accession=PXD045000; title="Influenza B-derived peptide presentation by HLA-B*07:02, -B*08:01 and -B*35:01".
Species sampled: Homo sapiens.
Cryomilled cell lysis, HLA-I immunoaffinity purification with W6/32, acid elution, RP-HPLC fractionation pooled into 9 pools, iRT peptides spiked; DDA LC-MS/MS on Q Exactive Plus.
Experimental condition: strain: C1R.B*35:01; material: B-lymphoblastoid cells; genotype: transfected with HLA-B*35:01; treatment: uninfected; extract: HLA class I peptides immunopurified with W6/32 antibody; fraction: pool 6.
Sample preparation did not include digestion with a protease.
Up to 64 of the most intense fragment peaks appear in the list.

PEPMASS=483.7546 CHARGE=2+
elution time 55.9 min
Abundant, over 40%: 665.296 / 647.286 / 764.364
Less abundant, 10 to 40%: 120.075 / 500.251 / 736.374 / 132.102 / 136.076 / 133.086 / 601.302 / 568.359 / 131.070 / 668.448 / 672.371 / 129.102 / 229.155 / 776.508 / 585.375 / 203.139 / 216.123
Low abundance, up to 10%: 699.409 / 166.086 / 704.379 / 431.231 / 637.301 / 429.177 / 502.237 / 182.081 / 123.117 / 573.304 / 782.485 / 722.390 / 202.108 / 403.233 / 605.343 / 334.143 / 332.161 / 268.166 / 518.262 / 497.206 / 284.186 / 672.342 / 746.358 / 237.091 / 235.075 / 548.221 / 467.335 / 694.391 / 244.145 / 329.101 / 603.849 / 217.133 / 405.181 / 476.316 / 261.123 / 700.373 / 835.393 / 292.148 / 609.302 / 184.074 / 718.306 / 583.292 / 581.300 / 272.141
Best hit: YPAVSM[Oxidation]VAL
How sure: 95%
Modifications: oxidation on M6
Calculated monoisotopic mass: 965.4892 Da
Precursor error: +5.6 ppm
Share of listed intensity explained: 53%
Cleavages seen: 7 of 8
Protein: Serine/threonine-protein kinase mTOR (MTOR, P42345)
Organism: Homo sapiens
Precursor neutral mass: 965.495 Da
Order not fixed by the main ion series: Y1-P2
Matched peaks:
132.102: y_1
136.076: Imm-Y
203.139: y_2
235.075: internal SM[Oxidation]
261.123: b_2
268.166: internal PAV
332.161: b_3
334.143: internal VSM[Oxidation]
403.233: a_4
405.181: internal AVSM[Oxidation]
431.231: b_4
500.251: b_5-H2O
518.262: b_5
601.302: b_6-CH4SO
637.301: a_6
647.286: b_6-H2O
665.296: b_6
736.374: a_7
746.358: b_7-H2O
764.364: b_7
835.393: b_8